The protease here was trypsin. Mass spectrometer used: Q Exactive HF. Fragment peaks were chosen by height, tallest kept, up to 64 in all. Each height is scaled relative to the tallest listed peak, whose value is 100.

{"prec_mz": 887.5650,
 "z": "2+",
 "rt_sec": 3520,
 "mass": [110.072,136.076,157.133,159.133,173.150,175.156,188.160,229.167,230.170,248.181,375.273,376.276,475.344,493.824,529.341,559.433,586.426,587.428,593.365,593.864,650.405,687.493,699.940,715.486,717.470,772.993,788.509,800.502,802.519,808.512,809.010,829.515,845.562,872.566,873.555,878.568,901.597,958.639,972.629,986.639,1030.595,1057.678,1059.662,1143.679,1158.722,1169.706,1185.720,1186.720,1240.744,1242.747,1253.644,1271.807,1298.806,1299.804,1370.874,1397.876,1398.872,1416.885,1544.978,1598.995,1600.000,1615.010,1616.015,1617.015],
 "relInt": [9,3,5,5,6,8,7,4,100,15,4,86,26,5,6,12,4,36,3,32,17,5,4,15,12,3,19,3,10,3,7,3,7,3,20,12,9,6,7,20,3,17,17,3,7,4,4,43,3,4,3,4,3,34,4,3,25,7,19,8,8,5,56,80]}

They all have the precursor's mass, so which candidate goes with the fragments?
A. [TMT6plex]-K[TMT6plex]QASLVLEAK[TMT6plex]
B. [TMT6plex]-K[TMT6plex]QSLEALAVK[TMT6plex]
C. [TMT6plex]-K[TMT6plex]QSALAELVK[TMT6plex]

Option C. Compare the matched b and y ions: 11 for A, 11 for B and 21 for C.

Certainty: almost certain, 99%
Annotation: [(376.276, "y1 +K[TMT6plex]"), (475.344, "y2 +V"), (717.470, "y4 +EL"), (788.509, "y5 +A"), (901.597, "y6 +L"), (972.629, "y7 +A"), (1059.662, "y8 +S"), (587.428, "b1 +[TMT6plex]-K[TMT6plex]"), (715.486, "b2 +Q"), (802.519, "b3 +S"), (873.555, "b4 +A"), (986.639, "b5 +L"), (493.824, "b5 2+"), (1057.678, "b6 +A"), (529.341, "b6 2+"), (1186.720, "b7 +E"), (593.864, "b7 2+"), (1299.804, "b8 +L"), (650.405, "b8 2+"), (1398.872, "b9 +V"), (699.940, "b9 2+"), (559.433, "a1"), (687.493, "a2"), (845.562, "a4"), (958.639, "a5"), (1158.722, "a7"), (1271.807, "a8"), (1370.874, "a9"), (878.568, "p-H2O 2+"), (230.170, "intact tag")]